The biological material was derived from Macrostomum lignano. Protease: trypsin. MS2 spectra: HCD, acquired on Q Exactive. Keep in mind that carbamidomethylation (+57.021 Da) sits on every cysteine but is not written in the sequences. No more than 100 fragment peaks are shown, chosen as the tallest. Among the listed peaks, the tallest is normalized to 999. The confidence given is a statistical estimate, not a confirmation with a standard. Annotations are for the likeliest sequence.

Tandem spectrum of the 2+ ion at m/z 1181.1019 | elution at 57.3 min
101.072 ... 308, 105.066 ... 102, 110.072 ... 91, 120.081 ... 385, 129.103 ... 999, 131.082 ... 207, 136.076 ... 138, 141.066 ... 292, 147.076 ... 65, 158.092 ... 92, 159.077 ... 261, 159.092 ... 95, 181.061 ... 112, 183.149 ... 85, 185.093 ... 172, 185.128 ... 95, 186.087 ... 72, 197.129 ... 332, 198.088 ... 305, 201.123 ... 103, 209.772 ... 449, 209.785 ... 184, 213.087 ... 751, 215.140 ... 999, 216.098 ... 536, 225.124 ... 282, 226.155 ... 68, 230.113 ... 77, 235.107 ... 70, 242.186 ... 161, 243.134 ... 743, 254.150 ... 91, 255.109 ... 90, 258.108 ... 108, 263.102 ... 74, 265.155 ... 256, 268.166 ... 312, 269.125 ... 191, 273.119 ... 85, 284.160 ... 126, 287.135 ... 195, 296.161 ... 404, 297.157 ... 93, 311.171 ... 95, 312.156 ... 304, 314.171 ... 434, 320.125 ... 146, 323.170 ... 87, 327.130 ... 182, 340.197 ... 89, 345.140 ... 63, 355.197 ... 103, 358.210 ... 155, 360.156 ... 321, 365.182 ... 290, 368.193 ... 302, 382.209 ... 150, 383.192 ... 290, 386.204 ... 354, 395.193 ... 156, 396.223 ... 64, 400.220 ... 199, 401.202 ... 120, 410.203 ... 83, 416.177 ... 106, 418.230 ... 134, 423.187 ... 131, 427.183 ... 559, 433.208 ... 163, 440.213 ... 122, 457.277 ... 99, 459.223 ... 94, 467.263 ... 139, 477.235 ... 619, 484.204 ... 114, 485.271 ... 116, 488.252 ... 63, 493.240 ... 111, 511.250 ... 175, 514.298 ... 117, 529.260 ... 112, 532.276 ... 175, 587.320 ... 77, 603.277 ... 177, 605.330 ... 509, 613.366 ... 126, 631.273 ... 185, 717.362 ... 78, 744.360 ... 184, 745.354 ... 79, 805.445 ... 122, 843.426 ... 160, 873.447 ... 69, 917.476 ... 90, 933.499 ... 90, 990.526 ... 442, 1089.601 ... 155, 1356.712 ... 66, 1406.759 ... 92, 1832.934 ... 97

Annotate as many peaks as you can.
265.155 = y2 +FV, 477.235 = y4 +PD, 605.330 = y5 +K, 805.445 = y7 +SL, 933.499 = y9 +GA, 990.526 = y10 +G, 1089.601 = y11 +V, 1406.759 = y14 +GFL, 1832.934 = y18, 243.134 = b2 +EL, 314.171 = b3 +A, 401.202 = b4 +S, 529.260 = b5 +Q, 459.223 = y4-H2O, 587.320 = y5-H2O, 225.124 = b2-H2O, 296.161 = b3-H2O, 383.192 = b4-H2O, 511.250 = b5-H2O, 215.140 = a2, 186.087 = GGA internal, 198.088 = GAS-H2O internal, 216.098 = GAS internal, 269.125 = ASQ-H2O internal, 273.119 = GGAS internal, 287.135 = ASQ internal, 312.156 = PDV internal, 320.125 = DGF internal, 360.156 = PDF internal, 400.220 = LASQ internal, 427.183 = PDVD internal, 433.208 = DGFL internal, 440.213 = QPDV internal, 484.204 = PDVDG internal, 488.252 = KPDF internal, 631.273 = PDVDGF internal, 101.072 = Q immonium, 120.081 = F immonium

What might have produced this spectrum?
  ELASQPDVDGFLVGGASLKPDFV 0.99